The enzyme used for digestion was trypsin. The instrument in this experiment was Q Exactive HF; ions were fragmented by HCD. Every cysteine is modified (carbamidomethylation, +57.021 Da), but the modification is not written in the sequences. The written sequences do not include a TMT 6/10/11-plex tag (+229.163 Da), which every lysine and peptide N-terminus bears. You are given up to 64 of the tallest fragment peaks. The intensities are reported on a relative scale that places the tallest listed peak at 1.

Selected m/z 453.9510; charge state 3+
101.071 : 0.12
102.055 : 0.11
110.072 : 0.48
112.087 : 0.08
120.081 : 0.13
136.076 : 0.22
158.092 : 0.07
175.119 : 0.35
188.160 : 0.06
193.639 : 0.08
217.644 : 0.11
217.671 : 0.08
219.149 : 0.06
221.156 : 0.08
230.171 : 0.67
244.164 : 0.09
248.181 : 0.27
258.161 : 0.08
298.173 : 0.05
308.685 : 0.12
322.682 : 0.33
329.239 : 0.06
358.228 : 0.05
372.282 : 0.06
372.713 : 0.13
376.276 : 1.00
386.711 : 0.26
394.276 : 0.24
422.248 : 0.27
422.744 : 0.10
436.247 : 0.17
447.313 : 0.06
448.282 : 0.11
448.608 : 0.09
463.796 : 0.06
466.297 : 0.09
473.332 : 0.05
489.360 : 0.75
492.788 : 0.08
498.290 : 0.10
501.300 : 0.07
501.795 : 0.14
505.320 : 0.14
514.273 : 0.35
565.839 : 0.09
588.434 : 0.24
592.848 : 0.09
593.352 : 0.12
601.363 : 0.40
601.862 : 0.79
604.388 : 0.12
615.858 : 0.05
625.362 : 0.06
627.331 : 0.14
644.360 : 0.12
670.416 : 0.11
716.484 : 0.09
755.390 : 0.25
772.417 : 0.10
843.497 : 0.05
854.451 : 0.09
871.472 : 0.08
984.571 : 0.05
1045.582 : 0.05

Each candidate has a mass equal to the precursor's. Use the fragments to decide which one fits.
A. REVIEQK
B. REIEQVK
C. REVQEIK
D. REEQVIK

It is D, REEQVIK. Matched b and y fragment ions: 5 for A, 5 for B, 8 for C and 13 for D.

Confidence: confident, 99%
Fragment assignments: y1 at 376.276, y2 at 489.360, y3 at 588.434, y4 at 716.484, b1++ at 193.639, b2++ at 258.161, b3 at 644.360, b3++ at 322.682, b4 at 772.417, b4++ at 386.711, b5++ at 436.247, b6 at 984.571, b6++ at 492.788, b2-NH3 at 498.290, b3-NH3 at 627.331, b4-NH3 at 755.390, b5-NH3 at 854.451, imm(Q) at 101.071, imm(E) at 102.055, imm(R-NH3) at 112.087, whole tag at 230.171